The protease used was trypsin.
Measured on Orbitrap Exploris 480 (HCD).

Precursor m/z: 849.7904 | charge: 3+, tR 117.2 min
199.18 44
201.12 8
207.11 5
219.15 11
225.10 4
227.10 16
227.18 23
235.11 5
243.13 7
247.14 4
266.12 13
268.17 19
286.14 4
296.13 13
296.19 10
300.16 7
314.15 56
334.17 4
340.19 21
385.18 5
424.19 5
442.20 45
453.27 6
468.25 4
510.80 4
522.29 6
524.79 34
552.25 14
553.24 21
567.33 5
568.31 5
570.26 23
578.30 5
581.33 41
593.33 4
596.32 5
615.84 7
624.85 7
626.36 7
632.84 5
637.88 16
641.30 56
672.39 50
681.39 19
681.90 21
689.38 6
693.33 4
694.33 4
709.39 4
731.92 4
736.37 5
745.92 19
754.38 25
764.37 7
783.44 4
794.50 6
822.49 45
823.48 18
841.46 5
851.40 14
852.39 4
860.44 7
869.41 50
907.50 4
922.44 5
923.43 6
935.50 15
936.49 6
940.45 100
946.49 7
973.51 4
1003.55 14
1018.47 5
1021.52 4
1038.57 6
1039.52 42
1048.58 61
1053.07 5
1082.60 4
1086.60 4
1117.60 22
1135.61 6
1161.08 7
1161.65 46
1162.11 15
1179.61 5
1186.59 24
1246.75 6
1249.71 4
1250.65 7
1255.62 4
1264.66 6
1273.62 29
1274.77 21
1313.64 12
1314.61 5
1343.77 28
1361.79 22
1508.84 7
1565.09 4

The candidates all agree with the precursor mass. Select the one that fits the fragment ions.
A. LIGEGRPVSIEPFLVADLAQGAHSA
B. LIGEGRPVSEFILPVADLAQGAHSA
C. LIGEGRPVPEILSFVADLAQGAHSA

LIGEGRPVPEILSFVADLAQGAHSA, labeled C. b and y ions matched in the spectrum: 16 for A, 16 for B and 24 for C.

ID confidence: 99%
Marked peaks:
199.18 → a2
201.12 → internal LS
207.11 → internal SF-CO
219.15 → internal FV-CO
225.10 → internal HS
227.10 → internal PE
227.18 → b2
235.11 → internal SF
243.13 → internal EI
247.14 → internal FV
266.12 → internal GAH
286.14 → internal VAD
296.13 → y3-H2O
300.16 → internal IGE
314.15 → y3
334.17 → internal SFV
340.19 → internal PEI
385.18 → y4
424.19 → y5-H2O
442.20 → y5
453.27 → internal PEIL
524.79 → b10²⁺
552.25 → y6-H2O
553.24 → y6-NH3
570.26 → y6
581.33 → b11²⁺
626.36 → b6
637.88 → b12²⁺
641.30 → y7
672.39 → b13-H2O²⁺
681.39 → b13²⁺
681.90 → b13²⁺ 13C
736.37 → y8-H2O
745.92 → b14-H2O²⁺
754.38 → y8
822.49 → b8
851.40 → y9-H2O
852.39 → y9-NH3
869.41 → y9
922.44 → y10-H2O
923.43 → y10-NH3
940.45 → y10
1021.52 → y11-H2O
1039.52 → y11
1048.58 → b10
1117.60 → b22²⁺
1161.08 → y23²⁺
1161.65 → b11
1186.59 → y12
1255.62 → y13-H2O
1273.62 → y13
1343.77 → b13-H2O
1361.79 → b13
1508.84 → b14